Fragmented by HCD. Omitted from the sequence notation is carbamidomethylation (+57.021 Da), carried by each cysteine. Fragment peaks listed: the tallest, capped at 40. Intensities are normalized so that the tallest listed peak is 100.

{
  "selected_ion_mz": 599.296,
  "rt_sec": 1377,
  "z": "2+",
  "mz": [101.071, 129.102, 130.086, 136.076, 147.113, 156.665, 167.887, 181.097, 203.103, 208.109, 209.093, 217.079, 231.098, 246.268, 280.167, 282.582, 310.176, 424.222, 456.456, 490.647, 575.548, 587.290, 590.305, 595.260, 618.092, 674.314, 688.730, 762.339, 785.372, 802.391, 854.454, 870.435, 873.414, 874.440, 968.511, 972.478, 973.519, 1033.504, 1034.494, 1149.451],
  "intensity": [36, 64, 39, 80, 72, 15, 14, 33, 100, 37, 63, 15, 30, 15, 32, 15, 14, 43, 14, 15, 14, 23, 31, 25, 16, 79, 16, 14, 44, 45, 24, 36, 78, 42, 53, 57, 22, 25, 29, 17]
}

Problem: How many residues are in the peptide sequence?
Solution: Its length is 11 residues.

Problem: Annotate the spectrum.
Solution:
- a1, 101.071
- y1-H2O, 129.102
- y1-NH3, 130.086
- imm(Y), 136.076
- y1, 147.113
- b2-H2O, 208.109
- b2-NH3, 209.093
- y2, 310.176
- y4, 424.222
- y5, 587.290
- y6, 674.314
- y8, 873.414
- y9, 972.478

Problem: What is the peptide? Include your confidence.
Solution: QPVAQSYGGYK (very strong, 99%)